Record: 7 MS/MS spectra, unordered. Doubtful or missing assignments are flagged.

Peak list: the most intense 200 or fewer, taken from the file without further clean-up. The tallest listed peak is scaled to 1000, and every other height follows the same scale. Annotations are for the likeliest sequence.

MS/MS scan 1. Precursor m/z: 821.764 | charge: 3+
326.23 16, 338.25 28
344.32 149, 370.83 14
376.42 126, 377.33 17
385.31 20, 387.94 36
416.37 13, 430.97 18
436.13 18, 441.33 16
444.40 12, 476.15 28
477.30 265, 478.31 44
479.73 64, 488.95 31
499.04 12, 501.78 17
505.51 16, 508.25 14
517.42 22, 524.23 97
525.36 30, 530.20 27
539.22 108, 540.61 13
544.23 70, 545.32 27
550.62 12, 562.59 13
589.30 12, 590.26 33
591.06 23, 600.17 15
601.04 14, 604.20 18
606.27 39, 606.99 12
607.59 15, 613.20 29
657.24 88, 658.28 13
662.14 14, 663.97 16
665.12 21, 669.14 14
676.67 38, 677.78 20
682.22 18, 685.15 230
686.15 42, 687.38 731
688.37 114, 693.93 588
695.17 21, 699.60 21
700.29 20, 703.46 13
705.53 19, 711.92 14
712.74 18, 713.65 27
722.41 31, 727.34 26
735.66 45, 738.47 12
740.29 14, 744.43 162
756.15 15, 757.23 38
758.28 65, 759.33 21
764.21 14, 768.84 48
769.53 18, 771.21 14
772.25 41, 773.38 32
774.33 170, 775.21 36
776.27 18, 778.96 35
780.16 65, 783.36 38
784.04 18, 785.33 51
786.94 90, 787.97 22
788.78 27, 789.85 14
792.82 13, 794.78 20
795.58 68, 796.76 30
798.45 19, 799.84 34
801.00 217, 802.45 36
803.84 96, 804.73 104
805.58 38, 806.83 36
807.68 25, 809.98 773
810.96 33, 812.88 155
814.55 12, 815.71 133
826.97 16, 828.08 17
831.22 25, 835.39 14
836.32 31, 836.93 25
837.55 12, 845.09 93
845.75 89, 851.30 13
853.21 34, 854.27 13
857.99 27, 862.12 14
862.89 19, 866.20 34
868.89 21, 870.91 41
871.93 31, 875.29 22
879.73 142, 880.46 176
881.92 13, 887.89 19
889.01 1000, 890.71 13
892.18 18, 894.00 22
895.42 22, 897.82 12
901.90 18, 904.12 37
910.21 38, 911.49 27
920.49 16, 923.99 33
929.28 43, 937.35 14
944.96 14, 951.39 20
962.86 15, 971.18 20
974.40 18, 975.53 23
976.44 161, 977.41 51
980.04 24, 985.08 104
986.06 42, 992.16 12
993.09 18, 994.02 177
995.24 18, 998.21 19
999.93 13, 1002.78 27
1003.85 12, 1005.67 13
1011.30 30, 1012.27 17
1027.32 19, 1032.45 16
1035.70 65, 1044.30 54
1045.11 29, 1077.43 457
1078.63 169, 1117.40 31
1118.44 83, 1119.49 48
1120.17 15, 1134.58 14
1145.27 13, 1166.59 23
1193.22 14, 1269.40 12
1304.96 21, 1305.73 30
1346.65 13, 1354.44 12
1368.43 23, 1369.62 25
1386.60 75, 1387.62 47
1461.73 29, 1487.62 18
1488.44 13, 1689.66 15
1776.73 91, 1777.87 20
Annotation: 889.01 b14++, 687.38 y4, 693.93 y11++, 1077.43 b7, 477.30 y2, 685.15 y11-H2O++ or y11-NH3++, 994.02 b16++, 774.33 y5, 1078.63 b7 isotope, 744.43 y12++, 976.44 b6, 344.32 y4++, 879.73 b14-H2O++, 815.71 prec-H2O+++, 376.42 y1, 688.37 y4 isotope, 539.22 b7++, 985.08 b16-H2O++, 1776.73 b14, 845.75 b13++, 657.24 b4, 1386.60 y11, 544.23 b3, 758.28 b5, 977.41 b6 isotope, 1387.62 y11 isotope, 478.31 y2 isotope, 775.21 y5 isotope, 590.26 y3, 1117.40 y8, 1461.73 b11, 545.32 b3 isotope, 759.33 b5 isotope, 1777.87 b14 isotope, 377.33 y1 isotope, 658.28 b4 isotope
First choice: (+229.16)-SVQLTW(+31.99)TPGDDNNSPITK(+229.16) [85%]
Calculated mass: 2462.2695 Da
Explained intensity: 52%
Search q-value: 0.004

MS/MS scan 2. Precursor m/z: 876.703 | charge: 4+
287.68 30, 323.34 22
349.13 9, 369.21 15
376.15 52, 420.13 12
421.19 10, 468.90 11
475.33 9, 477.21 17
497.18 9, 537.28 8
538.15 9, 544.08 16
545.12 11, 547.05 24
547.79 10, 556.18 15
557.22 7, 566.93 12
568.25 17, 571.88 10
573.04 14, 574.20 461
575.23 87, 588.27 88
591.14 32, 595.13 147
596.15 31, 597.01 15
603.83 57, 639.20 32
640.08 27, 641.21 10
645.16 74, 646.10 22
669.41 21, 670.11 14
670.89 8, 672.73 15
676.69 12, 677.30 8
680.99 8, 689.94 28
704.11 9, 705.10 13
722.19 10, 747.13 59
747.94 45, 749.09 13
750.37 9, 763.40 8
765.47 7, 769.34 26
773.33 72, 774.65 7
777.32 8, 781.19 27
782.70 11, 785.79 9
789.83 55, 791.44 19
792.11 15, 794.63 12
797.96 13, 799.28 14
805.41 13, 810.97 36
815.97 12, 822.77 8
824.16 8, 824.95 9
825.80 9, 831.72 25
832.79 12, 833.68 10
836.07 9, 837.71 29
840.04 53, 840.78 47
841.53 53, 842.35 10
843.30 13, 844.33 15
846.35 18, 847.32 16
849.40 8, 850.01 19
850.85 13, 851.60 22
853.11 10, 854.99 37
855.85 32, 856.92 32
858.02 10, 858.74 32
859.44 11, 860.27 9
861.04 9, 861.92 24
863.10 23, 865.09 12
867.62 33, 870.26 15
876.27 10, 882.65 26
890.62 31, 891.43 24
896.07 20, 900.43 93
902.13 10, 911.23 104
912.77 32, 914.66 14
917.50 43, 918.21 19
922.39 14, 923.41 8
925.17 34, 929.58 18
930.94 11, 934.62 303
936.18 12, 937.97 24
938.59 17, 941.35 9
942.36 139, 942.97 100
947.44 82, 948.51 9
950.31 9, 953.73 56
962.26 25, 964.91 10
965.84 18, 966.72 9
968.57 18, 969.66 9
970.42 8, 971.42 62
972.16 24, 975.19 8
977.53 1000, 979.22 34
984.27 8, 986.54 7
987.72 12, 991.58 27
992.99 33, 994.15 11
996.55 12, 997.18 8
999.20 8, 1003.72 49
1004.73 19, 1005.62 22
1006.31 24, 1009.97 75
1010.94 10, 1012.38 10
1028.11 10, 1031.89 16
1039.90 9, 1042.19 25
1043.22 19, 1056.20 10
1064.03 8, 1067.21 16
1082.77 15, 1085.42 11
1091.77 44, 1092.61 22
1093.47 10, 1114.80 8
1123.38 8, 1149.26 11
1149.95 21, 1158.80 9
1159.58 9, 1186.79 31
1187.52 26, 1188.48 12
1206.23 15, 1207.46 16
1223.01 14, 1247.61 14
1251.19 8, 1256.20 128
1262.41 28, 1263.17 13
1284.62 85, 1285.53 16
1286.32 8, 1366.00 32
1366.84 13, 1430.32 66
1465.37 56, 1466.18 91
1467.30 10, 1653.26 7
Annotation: 977.53 y16++, 574.20 y3, 1256.20 b22++, 1466.18 b26++, 575.23 y3 isotope, 1284.62 b23++, 947.44 b7-NH3, 645.16 y4, 773.33 y5, 1430.32 b25++, 840.04 b14++, 376.15 y1, 1366.00 b24++, 890.62 b15++, 991.58 b17++, 1006.31 y17++, 646.10 y4 isotope, 948.51 b7-NH3 isotope
First choice: (+229.16)-HGIILNSEIATNGETSDTVN(+0.98)DVGYQAPTK(+229.16) [35%] / (+229.16)-HGIILNSEIATN(+0.98)GETSDTVNDVGYQAPTK(+229.16) [30%]
The fragments leave the site open.

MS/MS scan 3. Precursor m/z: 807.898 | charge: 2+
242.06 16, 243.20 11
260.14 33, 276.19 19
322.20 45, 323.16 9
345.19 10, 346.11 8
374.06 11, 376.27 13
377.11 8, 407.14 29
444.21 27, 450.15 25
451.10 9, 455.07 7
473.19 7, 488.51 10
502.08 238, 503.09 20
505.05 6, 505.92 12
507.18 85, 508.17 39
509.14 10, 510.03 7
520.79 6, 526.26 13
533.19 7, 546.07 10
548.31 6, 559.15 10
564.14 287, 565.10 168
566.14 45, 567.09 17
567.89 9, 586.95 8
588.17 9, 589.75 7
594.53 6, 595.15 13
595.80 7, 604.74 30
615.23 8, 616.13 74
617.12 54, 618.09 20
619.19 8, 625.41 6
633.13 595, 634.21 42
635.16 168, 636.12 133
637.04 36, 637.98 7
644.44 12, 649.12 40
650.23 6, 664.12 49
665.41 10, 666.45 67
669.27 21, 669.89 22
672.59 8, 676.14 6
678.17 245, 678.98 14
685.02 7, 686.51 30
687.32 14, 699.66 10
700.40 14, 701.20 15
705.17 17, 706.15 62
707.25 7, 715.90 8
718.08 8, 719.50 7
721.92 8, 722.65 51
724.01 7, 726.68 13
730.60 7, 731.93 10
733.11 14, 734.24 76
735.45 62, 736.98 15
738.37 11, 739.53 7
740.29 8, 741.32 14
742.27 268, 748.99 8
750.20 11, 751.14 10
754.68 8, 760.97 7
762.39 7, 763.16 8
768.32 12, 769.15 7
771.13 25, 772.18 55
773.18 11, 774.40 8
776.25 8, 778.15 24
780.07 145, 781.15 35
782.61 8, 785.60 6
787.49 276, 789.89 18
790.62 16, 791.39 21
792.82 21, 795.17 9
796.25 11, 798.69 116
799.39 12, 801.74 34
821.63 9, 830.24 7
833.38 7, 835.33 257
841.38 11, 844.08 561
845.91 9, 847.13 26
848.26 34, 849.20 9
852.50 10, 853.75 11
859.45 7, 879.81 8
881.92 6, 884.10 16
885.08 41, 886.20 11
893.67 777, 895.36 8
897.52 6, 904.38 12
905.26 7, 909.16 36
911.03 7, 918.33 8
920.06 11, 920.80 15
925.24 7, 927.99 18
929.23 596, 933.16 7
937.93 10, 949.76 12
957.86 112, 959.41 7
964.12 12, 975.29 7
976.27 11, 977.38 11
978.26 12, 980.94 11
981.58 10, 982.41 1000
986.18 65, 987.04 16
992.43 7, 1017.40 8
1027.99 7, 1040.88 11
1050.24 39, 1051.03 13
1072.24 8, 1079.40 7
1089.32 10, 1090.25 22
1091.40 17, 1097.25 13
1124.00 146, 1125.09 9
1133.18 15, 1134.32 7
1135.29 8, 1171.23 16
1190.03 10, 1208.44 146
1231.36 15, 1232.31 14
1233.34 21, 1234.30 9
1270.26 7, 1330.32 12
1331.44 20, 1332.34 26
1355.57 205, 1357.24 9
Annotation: 982.41 b6, 633.13 y5, 835.33 b5, 1355.57 b9, 1208.44 b8, 798.69 prec-H2O++, 616.13 y5-NH3, 706.15 b4, 634.21 y5 isotope, 260.14 y2, 407.14 y3, 444.21 b2, 707.25 b4 isotope
First choice: (+229.16)-DVN(+0.98)FEFPEFQL [95%]
Calculated mass: 1613.7816 Da
Explained intensity: 27%
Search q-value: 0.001

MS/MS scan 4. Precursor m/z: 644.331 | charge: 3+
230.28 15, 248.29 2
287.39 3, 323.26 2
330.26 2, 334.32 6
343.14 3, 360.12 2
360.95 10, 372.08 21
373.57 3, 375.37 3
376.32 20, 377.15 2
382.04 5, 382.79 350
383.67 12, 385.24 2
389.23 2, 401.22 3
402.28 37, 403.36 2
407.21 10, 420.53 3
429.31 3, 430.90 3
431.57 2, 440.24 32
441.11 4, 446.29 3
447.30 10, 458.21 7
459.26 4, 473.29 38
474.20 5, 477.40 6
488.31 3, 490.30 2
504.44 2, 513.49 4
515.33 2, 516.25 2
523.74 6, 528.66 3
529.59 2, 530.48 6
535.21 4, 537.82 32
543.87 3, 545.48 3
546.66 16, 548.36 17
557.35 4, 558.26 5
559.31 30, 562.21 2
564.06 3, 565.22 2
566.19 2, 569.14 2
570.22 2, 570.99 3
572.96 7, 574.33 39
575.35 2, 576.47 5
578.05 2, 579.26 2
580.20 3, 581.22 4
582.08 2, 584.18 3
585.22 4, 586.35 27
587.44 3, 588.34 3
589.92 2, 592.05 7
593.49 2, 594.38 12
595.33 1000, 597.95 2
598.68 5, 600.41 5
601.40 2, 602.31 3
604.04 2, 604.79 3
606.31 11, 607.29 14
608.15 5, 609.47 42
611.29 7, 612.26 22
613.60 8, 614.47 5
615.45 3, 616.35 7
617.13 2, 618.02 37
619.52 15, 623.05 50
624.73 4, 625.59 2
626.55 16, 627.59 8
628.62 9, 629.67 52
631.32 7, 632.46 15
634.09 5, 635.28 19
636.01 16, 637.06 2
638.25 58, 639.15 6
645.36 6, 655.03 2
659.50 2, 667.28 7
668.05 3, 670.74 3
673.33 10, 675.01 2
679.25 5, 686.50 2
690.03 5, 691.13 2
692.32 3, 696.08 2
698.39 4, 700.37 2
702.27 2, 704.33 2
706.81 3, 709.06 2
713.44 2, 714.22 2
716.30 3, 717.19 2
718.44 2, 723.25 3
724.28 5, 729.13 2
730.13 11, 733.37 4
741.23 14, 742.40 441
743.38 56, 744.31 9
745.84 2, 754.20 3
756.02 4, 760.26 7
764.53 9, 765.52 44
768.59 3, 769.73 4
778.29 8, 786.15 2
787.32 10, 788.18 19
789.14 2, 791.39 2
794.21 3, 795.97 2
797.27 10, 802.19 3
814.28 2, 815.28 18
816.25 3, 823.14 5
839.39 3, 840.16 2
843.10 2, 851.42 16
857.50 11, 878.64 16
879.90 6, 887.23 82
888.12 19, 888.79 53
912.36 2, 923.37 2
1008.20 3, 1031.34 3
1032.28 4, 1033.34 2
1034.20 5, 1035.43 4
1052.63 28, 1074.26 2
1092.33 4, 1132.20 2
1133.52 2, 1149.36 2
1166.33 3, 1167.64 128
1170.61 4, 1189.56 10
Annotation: 595.33 b9++, 742.40 y5, 743.38 y5 isotope, 765.52 y12++, 574.33 b4, 473.29 b3, 402.28 b2, 440.24 y6++, 1052.63 b8, 474.20 b3 isotope, 575.35 b4 isotope, 403.36 b2 isotope
First choice: (+229.16)-GDATVSYEDPPTAK(+229.16) and a sodium ion in place of a proton (+21.982 Da), position not fixed by the fragments [90%]

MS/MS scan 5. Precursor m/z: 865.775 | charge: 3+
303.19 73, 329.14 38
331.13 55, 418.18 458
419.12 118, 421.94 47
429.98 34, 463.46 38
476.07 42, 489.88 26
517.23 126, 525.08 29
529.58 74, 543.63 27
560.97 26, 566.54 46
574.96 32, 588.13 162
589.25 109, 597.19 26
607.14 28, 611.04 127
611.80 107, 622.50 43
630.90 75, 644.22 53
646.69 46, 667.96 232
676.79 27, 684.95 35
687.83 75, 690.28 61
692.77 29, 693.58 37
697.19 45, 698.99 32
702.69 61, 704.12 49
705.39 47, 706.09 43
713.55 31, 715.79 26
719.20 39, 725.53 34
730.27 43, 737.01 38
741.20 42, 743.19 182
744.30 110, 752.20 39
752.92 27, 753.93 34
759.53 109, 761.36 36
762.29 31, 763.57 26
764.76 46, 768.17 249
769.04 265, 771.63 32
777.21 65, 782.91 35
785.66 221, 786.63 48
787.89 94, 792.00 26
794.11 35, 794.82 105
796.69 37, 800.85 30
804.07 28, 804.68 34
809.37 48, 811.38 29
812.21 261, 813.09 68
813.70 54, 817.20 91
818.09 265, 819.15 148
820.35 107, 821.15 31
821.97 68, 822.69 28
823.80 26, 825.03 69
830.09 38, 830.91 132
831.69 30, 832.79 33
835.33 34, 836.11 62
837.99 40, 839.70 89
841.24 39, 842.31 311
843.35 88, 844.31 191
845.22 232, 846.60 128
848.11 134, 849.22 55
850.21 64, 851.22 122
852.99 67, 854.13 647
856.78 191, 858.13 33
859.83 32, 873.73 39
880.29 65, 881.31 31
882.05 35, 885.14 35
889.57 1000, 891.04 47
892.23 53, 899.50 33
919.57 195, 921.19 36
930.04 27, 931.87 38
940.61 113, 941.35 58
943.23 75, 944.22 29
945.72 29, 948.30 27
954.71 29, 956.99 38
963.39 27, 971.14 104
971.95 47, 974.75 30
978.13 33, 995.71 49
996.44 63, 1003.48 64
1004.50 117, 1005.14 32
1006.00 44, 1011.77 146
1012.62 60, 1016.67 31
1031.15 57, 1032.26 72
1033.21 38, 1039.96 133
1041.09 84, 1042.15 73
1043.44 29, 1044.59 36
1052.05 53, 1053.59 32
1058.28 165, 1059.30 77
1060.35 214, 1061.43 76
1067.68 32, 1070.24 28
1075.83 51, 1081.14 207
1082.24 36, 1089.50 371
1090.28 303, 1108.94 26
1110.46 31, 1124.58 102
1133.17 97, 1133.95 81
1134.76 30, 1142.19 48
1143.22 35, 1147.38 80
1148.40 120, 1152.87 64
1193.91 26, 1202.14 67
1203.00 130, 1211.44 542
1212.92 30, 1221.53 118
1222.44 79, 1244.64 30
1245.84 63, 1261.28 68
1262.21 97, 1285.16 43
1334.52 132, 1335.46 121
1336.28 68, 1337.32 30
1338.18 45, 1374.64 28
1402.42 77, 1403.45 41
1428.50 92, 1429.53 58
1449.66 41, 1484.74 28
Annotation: 889.57 b15++, 854.13 b14++, 1211.44 b22++, 418.18 y4, 1089.50 b19++, 842.31 b6, 769.04 y15++, 818.09 y8, 768.17 b12++, 1060.35 y11, 743.19 b5, 1058.28 b8, 588.13 y6, 819.15 y8 isotope, 1011.77 y20++, 1039.96 b18++, 1334.52 b10, 517.23 y5, 1335.46 b10 isotope, 419.12 y4 isotope, 1221.53 b9, 1004.50 b17++, 744.30 b5 isotope, 1133.17 b20++, 787.89 b13-H2O++, 843.35 b6 isotope, 1147.38 y12, 1222.44 b9 isotope, 1059.30 b8 isotope, 1061.43 y11 isotope, 644.22 b4
First choice: (+229.16)-LTEAVVTDYLNSGNAN(+0.98)DAVSGVR [65%] / (+229.16)-LTEAVVTDYLNSGN(+0.98)ANDAVSGVR [20%]
The fragments leave the site open.

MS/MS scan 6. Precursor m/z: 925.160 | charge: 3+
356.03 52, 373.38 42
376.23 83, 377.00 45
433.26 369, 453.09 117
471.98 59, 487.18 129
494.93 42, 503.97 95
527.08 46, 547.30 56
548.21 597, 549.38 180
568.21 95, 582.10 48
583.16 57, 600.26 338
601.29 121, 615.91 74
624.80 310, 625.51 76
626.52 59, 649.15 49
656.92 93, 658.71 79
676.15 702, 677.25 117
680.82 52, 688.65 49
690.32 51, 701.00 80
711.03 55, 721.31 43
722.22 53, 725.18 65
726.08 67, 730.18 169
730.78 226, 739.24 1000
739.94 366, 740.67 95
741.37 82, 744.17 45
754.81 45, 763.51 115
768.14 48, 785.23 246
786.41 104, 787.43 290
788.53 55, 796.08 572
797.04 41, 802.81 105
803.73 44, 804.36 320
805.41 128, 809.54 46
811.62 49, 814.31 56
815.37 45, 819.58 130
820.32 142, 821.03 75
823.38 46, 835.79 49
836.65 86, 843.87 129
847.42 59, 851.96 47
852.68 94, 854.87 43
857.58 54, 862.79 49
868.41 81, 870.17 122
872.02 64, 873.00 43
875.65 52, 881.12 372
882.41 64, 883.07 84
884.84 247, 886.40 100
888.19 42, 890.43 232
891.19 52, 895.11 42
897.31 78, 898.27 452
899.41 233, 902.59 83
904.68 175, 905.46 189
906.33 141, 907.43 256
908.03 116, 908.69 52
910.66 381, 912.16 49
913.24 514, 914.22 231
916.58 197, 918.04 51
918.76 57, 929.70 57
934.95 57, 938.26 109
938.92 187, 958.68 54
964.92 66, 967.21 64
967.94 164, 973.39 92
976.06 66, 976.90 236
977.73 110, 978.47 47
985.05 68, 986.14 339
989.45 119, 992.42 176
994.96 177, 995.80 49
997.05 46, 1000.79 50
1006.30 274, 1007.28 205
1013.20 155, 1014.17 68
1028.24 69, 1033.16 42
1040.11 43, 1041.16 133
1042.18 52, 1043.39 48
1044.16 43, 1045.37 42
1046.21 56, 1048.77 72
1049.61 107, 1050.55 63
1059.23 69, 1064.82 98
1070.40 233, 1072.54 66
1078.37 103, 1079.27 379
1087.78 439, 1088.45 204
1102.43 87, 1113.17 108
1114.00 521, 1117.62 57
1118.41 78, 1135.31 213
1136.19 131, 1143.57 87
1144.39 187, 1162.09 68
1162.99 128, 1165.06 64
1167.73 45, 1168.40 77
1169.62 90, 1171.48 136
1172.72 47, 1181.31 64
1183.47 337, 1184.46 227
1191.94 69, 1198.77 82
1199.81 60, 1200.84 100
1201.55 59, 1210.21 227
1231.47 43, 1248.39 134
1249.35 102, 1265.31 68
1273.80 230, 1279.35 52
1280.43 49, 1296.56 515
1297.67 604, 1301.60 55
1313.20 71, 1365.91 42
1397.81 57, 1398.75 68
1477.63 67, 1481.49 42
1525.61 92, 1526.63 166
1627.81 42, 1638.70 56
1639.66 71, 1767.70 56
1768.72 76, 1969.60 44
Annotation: 739.24 y11++, 676.15 y4, 548.21 y3, 796.08 y12++, 1114.00 b20++, 1296.56 b12, 898.27 b8, 1087.78 y18++, 881.12 y14++, 433.26 y2, 600.26 b5, 1183.47 b11, 804.36 y5, 624.80 y9++, 1006.30 y7, 884.84 b16++, 785.23 b7, 1070.40 b10, 899.41 b8 isotope, 1273.80 y21++, 1184.46 b11 isotope, 1135.31 y8, 1007.28 y7 isotope, 905.46 y6, 1144.39 y19++, 549.38 y3 isotope, 994.96 y16++, 1013.20 b9, 820.32 b15++, 1171.48 b21++, 1248.39 y9, 1136.19 y8 isotope, 487.18 b4, 805.41 y5 isotope, 601.29 b5 isotope, 989.45 y7-NH3, 677.25 y4 isotope, 453.09 y6++, 763.51 b14++, 938.26 y15++, 1049.61 b19++, 786.41 b7 isotope, 1249.35 y9 isotope, 568.21 y8++, 852.68 y13++, 1525.61 b14, 376.23 y1, 1768.72 b16 isotope, 1014.17 b9 isotope, 1477.63 y11, 1767.70 b16, 1638.70 b15, 356.03 b3
First choice: VQQMIGQIDGLITQLETTQQDGK(+229.16) [99%]
Calculated mass: 2772.4530 Da
Explained intensity: 47%
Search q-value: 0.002

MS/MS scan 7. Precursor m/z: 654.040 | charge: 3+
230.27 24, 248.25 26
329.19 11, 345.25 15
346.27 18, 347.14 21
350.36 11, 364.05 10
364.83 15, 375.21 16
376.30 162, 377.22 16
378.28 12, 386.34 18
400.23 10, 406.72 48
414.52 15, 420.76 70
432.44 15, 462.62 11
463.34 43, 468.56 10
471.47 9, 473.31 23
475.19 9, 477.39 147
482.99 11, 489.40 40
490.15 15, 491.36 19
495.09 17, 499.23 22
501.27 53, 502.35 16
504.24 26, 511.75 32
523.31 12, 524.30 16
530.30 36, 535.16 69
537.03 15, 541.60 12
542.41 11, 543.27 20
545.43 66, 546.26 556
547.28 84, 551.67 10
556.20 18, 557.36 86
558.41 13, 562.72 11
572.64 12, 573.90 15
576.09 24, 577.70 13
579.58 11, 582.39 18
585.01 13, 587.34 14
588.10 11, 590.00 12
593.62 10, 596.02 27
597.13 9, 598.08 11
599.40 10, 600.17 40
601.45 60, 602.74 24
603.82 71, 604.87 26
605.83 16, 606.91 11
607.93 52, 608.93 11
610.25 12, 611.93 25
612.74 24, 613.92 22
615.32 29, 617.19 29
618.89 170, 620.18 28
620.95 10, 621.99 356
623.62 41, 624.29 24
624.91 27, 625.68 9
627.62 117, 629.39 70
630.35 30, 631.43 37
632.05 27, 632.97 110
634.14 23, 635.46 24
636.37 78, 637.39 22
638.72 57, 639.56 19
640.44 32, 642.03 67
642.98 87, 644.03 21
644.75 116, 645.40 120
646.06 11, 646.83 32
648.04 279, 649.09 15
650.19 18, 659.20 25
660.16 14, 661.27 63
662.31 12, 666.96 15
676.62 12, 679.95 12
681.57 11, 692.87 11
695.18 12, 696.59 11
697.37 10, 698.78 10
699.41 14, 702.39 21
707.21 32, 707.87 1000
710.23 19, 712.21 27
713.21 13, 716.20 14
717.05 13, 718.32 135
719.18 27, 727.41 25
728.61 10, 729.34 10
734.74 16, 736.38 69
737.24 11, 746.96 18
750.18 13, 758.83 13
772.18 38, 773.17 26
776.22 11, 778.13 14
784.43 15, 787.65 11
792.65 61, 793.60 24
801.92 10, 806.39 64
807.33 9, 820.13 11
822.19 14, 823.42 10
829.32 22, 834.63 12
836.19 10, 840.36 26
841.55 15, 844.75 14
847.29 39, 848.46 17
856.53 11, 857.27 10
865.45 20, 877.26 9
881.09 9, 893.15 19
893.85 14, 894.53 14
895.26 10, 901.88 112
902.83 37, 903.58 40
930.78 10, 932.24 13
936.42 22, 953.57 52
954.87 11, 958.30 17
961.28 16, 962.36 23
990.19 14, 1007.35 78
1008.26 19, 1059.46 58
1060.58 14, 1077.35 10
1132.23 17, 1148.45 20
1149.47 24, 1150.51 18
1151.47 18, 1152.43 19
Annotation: 707.87 b10++, 546.26 y3, 621.99 b8++, 648.04 prec-H2O+++, 376.30 y1, 477.39 b6++, 718.32 y5, 557.36 b7++, 547.28 y3 isotope, 1007.35 y7, 661.27 y4, 953.57 b6, 489.40 y2, 847.29 y6, 719.18 y5 isotope, 840.36 b5, 1008.26 y7 isotope, 848.46 y6 isotope, 377.22 y1 isotope, 841.55 b5 isotope, 662.31 y4 isotope
First choice: (+229.16)-RNVQLIC(+57.02)EGN(+0.98)GLK(+229.16) [99%]
Calculated mass: 1959.0977 Da
Explained intensity: 41%
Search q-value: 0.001

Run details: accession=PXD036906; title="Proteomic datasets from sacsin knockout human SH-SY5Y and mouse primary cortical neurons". Derived from Mus musculus. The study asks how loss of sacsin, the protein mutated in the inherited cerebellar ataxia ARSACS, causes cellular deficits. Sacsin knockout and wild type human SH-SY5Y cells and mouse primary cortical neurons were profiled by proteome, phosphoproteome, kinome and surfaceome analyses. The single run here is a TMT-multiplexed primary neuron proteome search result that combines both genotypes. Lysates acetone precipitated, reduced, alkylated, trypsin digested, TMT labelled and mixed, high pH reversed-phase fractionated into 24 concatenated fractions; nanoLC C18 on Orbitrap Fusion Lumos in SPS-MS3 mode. The sample was digested using trypsin. Fragmentation type: CID. Fragment masses are of low resolution, good to about 0.5 m/z.